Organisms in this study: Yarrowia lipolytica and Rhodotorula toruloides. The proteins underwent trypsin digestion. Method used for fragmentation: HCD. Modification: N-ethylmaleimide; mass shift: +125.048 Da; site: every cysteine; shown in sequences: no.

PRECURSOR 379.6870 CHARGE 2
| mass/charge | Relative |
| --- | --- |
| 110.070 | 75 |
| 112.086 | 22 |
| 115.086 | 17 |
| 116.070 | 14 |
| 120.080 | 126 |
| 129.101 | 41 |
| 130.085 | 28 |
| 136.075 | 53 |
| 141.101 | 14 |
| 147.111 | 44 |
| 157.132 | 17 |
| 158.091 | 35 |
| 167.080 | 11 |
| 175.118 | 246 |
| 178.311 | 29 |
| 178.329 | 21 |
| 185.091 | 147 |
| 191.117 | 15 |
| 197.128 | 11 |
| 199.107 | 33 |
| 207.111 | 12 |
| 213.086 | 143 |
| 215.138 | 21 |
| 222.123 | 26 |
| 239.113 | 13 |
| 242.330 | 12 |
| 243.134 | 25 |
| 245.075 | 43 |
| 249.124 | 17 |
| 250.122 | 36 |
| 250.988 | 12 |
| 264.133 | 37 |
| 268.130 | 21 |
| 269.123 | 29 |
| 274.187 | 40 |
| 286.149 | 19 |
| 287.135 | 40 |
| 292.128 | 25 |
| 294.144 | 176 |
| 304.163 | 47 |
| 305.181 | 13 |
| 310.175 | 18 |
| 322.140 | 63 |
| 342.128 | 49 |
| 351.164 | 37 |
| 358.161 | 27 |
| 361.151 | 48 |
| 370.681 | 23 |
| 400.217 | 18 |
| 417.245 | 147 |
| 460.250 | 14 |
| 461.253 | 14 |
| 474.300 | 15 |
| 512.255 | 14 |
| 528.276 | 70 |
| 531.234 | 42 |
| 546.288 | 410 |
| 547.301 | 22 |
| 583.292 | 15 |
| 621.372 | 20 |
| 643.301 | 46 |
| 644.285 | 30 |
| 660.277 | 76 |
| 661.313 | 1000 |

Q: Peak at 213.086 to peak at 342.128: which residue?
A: The step is 129.042; glutamate (E) has residue mass 129.043 and matches it.

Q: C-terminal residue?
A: Lysine, written K.

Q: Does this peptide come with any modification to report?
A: No reportable modification.

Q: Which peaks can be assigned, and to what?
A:
147.111 → y1 +K
417.245 → y4 +QAA
546.288 → y5 +E
661.313 → y6 +D
213.086 → b2 +PD
342.128 → b3 +E
129.101 → y1-H2O
130.085 → y1-NH3
400.217 → y4-NH3
528.276 → y5-H2O
643.301 → y6-H2O
644.285 → y6-NH3
185.091 → a2
370.681 → parent-H2O++
245.075 → DE internal

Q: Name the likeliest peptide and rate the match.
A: PDEQAAK (high)

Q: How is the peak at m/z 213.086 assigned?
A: m/z: 213.086 | Ion: b2 | Description: the first 2 residues (PD), charge 1+